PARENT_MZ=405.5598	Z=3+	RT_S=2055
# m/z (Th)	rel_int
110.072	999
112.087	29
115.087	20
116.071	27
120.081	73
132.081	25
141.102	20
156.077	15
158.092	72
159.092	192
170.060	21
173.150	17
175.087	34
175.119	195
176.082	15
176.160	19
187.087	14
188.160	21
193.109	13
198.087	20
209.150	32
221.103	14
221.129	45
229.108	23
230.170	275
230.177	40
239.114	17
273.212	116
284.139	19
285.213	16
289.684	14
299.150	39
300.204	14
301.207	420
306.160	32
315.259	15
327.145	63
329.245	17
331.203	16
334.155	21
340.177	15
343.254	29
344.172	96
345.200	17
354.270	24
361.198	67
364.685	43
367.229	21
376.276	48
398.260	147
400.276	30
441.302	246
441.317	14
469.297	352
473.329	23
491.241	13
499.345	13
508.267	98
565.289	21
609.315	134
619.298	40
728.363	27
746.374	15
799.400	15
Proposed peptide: (tmt)-APAHTFWR - almost certain
Calculated monoisotopic mass: 1213.6559 Da
Bonds covered: 7 of 7
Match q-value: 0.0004
Protein's organism: Homo sapiens
Neutral mass: 1213.658 Da
Explained peaks:
immonium H: 110.072
immonium R-17: 112.087
immonium F: 120.081
y1-17: 158.092
immonium W: 159.092
y1: 175.119
int(HT-18): 221.103
tag ion: 230.170
int(HT): 239.114
a1: 273.212
b1: 301.207
int(FW-28): 306.160
int(FW): 334.155
y2-17: 344.172
b5-18^2: 345.200
y2: 361.198
y5-18^2: 364.685
b2: 398.260
a3: 441.302
b3: 469.297
y3-17: 491.241
y3: 508.267
y4: 609.315
y5-18: 728.363
y5: 746.374
y6-18: 799.400

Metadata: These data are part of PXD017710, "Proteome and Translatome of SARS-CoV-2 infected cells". Organism: Homo sapiens. Conditions of this sample: run type: fraction series; material: cells; fraction: 7. Enzyme used for proteolysis: trypsin. The instrument was Q Exactive HF, and the fragmentation method was HCD.